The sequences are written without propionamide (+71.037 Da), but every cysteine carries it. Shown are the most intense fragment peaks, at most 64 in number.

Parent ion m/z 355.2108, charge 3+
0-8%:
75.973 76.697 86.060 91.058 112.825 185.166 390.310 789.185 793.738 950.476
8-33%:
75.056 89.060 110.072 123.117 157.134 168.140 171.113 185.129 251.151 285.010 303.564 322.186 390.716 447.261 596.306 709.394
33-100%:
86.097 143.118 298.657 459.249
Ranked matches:
  GIIALHHFR, probability 0.99
Modifications: none | Elemental formula: C50H78N16O10 | Calculated monoisotopic mass: 1062.6087 Da | Precursor error: +1.8 ppm | Explained intensity: 73% | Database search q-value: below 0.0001 | Protein's organism: Bos taurus | Residues the ladder does not order: G1-I2, F8-R9
Identified fragments: imm(L/I) at 86.097; a2 at 143.118; y3 at 459.249; y4^2 at 298.657; y4 at 596.306; y6^2 at 390.716; internal IA-CO at 157.134; imm(H) at 110.072; internal IA at 185.129; y7^2 at 447.261; b2 at 171.113; y2 at 322.186; internal LH at 251.151; y5 at 709.394

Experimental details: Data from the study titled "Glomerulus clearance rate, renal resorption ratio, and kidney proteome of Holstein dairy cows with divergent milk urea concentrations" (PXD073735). Sample from Bos taurus. Conditions of this sample: strain: German Holstein; material: kidney cortex and medulla; medium: total mixed ration, 15% crude protein. Digestion was done with trypsin. Instrument: Q Exactive HF.